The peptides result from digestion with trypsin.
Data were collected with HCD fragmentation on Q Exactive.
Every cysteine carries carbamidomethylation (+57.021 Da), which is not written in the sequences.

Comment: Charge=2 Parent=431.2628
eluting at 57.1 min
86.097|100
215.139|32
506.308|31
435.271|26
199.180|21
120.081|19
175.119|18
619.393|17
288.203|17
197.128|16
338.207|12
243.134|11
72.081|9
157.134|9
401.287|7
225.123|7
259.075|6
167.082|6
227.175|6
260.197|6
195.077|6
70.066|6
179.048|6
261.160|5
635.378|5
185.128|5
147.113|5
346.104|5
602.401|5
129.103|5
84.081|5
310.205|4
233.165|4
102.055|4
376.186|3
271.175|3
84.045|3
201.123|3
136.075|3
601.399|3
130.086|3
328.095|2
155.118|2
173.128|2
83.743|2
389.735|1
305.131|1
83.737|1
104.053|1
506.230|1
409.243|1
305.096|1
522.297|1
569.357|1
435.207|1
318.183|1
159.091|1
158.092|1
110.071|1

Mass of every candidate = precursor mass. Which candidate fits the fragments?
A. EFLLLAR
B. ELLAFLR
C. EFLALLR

Candidate B. Matched b and y fragment ions: 1 for A, 6 for B and 3 for C.

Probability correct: 98%
Assignments:
m/z 84.045: imm(E-H2O)
m/z 86.097: imm(L/I)
m/z 102.055: a1
m/z 120.081: imm(F)
m/z 157.134: internal-LA-CO
m/z 158.092: y1-NH3
m/z 175.119: y1
m/z 185.128: internal-LA
m/z 199.180: internal-LL-CO
m/z 215.139: a2
m/z 225.123: b2-H2O
m/z 227.175: internal-LL
m/z 233.165: internal-FL-CO
m/z 243.134: b2
m/z 261.160: internal-FL
m/z 271.175: y2-NH3
m/z 288.203: y2
m/z 338.207: b3-H2O
m/z 409.243: b4-H2O
m/z 435.271: y3
m/z 506.308: y4
m/z 619.393: y5